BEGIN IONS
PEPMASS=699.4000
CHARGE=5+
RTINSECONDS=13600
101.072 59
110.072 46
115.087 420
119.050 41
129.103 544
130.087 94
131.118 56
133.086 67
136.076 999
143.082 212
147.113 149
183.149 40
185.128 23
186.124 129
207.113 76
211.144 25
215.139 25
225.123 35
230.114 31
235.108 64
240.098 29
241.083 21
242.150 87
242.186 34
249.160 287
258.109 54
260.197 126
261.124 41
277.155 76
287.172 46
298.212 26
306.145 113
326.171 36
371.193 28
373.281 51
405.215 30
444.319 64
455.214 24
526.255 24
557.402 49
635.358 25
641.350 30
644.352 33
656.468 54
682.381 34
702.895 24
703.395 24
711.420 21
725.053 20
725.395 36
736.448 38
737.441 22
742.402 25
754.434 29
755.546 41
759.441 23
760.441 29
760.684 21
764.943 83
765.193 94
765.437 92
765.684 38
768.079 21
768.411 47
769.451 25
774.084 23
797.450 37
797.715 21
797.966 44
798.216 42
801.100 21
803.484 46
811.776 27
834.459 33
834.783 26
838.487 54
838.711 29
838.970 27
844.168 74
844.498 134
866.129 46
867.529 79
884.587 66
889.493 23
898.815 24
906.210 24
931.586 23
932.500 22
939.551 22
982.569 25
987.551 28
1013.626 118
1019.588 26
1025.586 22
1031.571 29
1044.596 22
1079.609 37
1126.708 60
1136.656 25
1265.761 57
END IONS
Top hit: AAYLQETGKPLDETLKKALTGHLEEVVLALLK as its M+1 isotope
Posterior probability: 85%
Other contenders: anything else (15%)
Elemental formula: C159H267N39O48
Calculated monoisotopic mass: 3490.9651 Da
From protein: Annexin A1 (ANXA1, P04083)
Protein positions: 82-113
Protein's organism: Homo sapiens
Measured neutral mass: 3491.964 Da (M+1 peak)
Fragment matches:
  101.072 immonium Q
  110.072 immonium H
  115.087 a_2+
  129.103 y_1-H2O+
  130.087 y_1-NH3+
  136.076 immonium Y
  143.082 b_2+
  147.113 y_1+
  183.149 internal-PL-CO
  185.128 internal-AL
  186.124 internal-GK
  207.113 internal-AY-CO
  211.144 internal-PL
  215.139 internal-TL
  230.114 internal-QE-CO
  235.108 internal-AY
  240.098 internal-QE-H2O
  242.150 internal-LQ
  242.186 y_2-H2O+
  249.160 internal-YL-CO
  258.109 internal-QE
  260.197 y_2+
  277.155 internal-YL
  287.172 internal-TGK
  298.212 internal-LAL
  306.145 b_3+
  326.171 internal-PLD
  371.193 internal-LQE
  373.281 y_3+
  405.215 internal-YLQ
  444.319 y_4+
  455.214 internal-PLDE
  557.402 y_5+
  656.468 y_6+
  711.420 y_13++
  755.546 y_7+
  803.484 y_15++
  844.168 y_23+++
  844.498 y_23+++ M+1
  867.529 y_16++
  884.587 y_8+
  931.586 y_17++
  939.551 y_26+++
  982.569 y_27+++
  1013.626 y_9+
  1126.708 y_10+

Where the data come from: The sample was prepared from Homo sapiens. Sample conditions: material: peripheral blood mononuclear cells; treatment: untreated control; extract: cytoplasmic proteins; method: LC-MS/MS, Q Exactive. The sample was digested using trypsin. The technique used to fragment the peptides was HCD.